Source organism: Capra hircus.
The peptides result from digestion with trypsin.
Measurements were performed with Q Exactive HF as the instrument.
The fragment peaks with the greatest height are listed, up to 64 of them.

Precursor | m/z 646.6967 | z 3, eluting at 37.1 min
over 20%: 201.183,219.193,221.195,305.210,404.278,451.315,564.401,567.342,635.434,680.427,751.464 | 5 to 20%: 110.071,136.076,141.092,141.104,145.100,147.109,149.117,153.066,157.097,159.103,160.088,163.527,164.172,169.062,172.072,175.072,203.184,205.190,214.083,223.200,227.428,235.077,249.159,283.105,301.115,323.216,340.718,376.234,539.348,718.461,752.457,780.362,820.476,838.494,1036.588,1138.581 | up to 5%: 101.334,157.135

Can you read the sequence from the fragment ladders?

Precursor record: m/z 646.6967 | charge 3+ | neutral mass 1937.068 Da.

Stepping through the y ions from the C-terminus, beginning from water plus a proton (19.018):
y1 451.315: +432.297 = K(+304.21)
y2 564.401: +113.086 = L/I
y3 635.434: +71.033 = A
Beyond the last y ion, up to the whole peptide (MH+): 1302.64 = residues not identified by this step

b ladder from the N-terminus, baseline proton = 1.007:
b1 404.278: +403.271 = V with the terminal +304.21
b2 567.342: +163.064 = Y
b3 680.427: +113.085 = L/I
b4 751.464: +71.037 = A
b5 838.494: +87.030 = S

b 838.494 plus y 635.434 differs from the neutral mass plus two protons by 465.15 = residues not identified by this step

Combined: (+304.21)-VYLAS<gap 465.15>ALK(+304.21). These steps give only the mass of each gap. Mass does not tell L from I, so L stands for either.

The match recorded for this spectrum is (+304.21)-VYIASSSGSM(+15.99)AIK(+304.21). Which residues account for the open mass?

The gap of 465.15 is SSGSM(+15.99), calculated 465.153.
Total: 1937.075 Da calculated, 1937.068 Da from the precursor.

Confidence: very high, 99%
Assignments: y1 (451.315), y2 (564.401), y3 (635.434), b1 (404.278), b2 (567.342), b3 (680.427), b4 (751.464), b5 (838.494), y8-CH4SO (1036.588), b5-H2O (820.476), a2 (539.348), SS internal (175.072), Y immonium (136.076), whole tag (305.210)